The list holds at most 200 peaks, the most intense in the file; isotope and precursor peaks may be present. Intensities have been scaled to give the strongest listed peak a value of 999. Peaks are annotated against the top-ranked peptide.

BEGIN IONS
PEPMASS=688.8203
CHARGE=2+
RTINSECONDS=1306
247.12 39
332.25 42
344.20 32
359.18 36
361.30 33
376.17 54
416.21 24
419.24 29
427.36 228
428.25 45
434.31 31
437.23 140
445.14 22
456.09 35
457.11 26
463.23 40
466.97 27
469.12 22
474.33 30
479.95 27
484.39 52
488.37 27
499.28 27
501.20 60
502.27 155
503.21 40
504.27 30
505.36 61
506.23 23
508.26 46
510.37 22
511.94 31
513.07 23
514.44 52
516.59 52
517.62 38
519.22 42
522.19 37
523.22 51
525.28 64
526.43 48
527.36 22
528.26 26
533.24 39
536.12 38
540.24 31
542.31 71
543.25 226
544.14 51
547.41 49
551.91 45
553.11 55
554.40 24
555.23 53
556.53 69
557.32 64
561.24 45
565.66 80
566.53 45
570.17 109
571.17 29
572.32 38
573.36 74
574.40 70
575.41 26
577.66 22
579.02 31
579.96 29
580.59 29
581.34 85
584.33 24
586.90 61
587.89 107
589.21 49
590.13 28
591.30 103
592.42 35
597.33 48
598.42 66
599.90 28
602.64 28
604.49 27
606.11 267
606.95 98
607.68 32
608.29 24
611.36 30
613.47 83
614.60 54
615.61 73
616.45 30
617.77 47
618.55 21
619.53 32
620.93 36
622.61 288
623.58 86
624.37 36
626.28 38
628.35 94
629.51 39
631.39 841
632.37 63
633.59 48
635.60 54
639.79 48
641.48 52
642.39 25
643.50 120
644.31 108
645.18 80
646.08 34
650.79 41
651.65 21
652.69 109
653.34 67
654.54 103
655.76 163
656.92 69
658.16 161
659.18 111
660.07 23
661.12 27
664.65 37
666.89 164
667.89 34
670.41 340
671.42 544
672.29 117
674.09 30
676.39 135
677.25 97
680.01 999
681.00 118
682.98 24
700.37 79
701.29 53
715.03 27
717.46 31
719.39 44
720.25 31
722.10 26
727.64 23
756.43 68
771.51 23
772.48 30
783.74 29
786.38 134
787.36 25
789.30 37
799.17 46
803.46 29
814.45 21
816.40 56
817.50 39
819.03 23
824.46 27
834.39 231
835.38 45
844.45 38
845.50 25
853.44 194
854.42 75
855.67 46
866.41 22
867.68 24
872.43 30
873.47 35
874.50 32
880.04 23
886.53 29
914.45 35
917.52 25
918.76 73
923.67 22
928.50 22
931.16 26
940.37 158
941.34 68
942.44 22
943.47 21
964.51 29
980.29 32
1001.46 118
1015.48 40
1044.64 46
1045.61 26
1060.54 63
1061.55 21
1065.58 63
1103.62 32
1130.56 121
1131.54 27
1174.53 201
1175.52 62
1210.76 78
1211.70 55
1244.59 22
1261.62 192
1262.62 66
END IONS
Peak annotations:
y(5): 543.25
y(6) +D: 658.16
y(7) +K: 786.38
y(9) +SQ: 1001.46
y(10) +E: 1130.56
y(10)^2: 565.66
b(2) +FV: 247.12
b(3) +E: 376.17
b(4) +S: 463.23
b(5) +Q: 591.30
b(6) +K: 719.39
b(7) +D: 834.39
b(9) +PE: 1060.54
b(10) +N: 1174.53
b(10)^2: 587.89
b(11) +S: 1261.62
b(11)^2: 631.39
b(7)-18: 816.40
b(11)-17: 1244.59
parent-18^2: 680.01
y(5)+i: 544.14
b(5)+i: 592.42
y(7)+i: 787.36
b(7)+i: 835.38
b(9)+i: 1061.55
y(10)+i: 1131.54
b(10)+i: 1175.52
b(11)+i: 1262.62
Shortlist:
1. FVESQKDPENSP - 99%
Chemical formula: C59H89N15O23
Monoisotopic mass: 1375.6256 Da
Precursor error: +0.3 ppm
Matched intensity: 30%
Backbone bonds with an ion: 9 of 11
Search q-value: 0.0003
Source protein: Lysosomal protective protein (CTSA, P10619)
Protein's organism: Homo sapiens
Specificity: one end was not made by the enzyme
Order not shown by the fragments: F1-V2, P8-E9

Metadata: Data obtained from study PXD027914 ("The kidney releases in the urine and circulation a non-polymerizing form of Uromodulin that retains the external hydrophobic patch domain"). Source organism: Homo sapiens. Experimental condition: method: Orbitrap Fusion Lumos, chymotrypsin digest, CID. Proteins were proteolysed with chymotrypsin. Fragmented by CID. MS2 resolution: low (0.5 m/z tolerance).